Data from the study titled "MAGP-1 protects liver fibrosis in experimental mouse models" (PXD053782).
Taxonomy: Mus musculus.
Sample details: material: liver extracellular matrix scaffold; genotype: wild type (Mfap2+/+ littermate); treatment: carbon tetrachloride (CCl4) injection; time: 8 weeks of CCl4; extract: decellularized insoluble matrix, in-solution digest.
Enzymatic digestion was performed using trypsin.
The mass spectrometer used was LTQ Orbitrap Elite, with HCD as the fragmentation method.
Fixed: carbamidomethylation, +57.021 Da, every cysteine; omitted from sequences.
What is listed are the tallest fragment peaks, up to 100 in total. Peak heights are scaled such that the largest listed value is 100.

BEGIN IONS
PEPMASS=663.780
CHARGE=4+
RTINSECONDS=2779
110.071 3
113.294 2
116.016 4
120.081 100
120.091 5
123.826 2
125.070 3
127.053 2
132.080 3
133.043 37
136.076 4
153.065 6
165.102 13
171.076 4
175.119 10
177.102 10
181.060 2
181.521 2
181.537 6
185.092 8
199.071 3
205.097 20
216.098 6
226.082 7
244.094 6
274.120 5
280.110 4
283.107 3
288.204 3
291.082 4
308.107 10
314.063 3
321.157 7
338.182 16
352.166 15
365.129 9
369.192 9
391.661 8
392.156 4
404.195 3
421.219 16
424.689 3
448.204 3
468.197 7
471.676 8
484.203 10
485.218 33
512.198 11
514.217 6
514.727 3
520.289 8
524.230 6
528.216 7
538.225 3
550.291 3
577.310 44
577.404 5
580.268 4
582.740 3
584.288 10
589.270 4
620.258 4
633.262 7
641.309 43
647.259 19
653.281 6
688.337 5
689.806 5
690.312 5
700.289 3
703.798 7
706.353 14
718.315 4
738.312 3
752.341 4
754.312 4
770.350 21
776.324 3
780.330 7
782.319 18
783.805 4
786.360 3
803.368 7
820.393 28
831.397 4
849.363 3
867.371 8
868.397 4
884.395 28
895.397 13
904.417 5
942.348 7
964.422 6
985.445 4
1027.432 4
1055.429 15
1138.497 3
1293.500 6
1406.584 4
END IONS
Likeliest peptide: FGFCPM[Oxidation]AAHEEICTTNEGVM[Oxidation]YR
Estimated probability: 0.99
Modifications: oxidation on M6 and oxidation on M20; Chemical formula: C112H166N30O37S4; Calculated monoisotopic mass: 2651.0913 Da; Share of listed intensity explained: 67%; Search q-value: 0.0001; From protein: Fibronectin (Fn1, P11276); Precursor neutral mass: 2651.091 Da; Order not fixed by the main ion series: F1-G2, P5-E10
Ion assignments:
ion	m/z
y1	175.119
y2	338.182
y3	485.218
y4	584.288
y5	641.309
y5 2+	321.157
y6	770.350
y7	884.395
y8	985.445
b2	205.097
b3	352.166
b4	512.198
b10 2+	582.740
b11	1293.500
b11 2+	647.259
b12	1406.584
b12 2+	703.798
b13 2+	783.805
y3-CH4SO	421.219
y3-NH3	468.197
y4-CH4SO	520.289
y5-CH4SO	577.310
y6-CH4SO	706.353
y6-H2O	752.341
y7-CH4SO	820.393
y7-NH3	867.371
a2	177.102
a4	484.203
TN internal	216.098
NE-H2O internal	226.082
NE internal	244.094
IC internal	274.120
FC-CO internal	280.110
FC internal	308.107
GFC internal	365.129
PM[Oxidation]AAH internal	524.230
imm H	110.071
imm F	120.081
imm C(cam)	133.043
imm Y	136.076